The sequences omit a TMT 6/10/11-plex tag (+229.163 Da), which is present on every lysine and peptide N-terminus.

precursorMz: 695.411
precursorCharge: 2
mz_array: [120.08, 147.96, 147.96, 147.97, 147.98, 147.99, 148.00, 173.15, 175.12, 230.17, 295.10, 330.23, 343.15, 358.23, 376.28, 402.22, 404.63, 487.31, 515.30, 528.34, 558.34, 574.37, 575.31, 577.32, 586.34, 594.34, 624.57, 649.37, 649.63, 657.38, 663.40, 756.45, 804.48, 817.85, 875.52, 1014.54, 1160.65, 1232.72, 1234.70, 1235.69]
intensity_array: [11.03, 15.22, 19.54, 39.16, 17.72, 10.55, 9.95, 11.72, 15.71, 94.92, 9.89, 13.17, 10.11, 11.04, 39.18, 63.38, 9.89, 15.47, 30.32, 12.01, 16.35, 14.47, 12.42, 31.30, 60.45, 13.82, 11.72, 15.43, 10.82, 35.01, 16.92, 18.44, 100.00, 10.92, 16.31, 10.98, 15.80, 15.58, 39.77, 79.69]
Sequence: GDLAPLW[+31.9898]K (probable)
Modified residues: dioxidation on W7; Formula: C59[13C]8H106N12[15N]2O17; Calculated monoisotopic mass: 1388.8069 Da; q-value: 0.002; Species: Canis lupus
What each peak is: 376.28 (y1), 594.34 (y2), 804.48 (y4), 875.52 (y5), 402.22 (b2), 515.30 (b3), 586.34 (b4), 1014.54 (b7), 577.32 (y2-NH3), 487.31 (a3), 558.34 (a4), 230.17 (whole tag)

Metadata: Sampled organism(s): Canis lupus familiaris. Conditions of this sample: strain: MDCK-II. The protease here was trypsin. Instrument of acquisition: Orbitrap Fusion Lumos.